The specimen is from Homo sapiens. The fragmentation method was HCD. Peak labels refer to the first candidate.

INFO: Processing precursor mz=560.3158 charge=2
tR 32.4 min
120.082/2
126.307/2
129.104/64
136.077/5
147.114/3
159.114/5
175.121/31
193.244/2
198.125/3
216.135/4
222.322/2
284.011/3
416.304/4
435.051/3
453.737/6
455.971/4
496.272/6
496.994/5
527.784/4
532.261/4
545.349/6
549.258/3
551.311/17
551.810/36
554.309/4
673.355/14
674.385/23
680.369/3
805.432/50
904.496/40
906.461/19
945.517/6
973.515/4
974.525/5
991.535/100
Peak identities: y1 = 175.121, b2-H2O = 198.125, b2 = 216.135, y3 = 416.304, y8++ = 496.272, y4 = 545.349, p-H2O++ = 551.311, p-NH3++ = 551.810, y5 = 674.385, y6 = 805.432, y7 = 904.496, b8 = 945.517, y8-H2O = 973.515, y8-NH3 = 974.525, y8 = 991.535
Sequence: KSVMEELKR
Match probability: 99%
Could also be: -
Elemental formula: C47H86N14O15S
Bonds covered: 7 of 8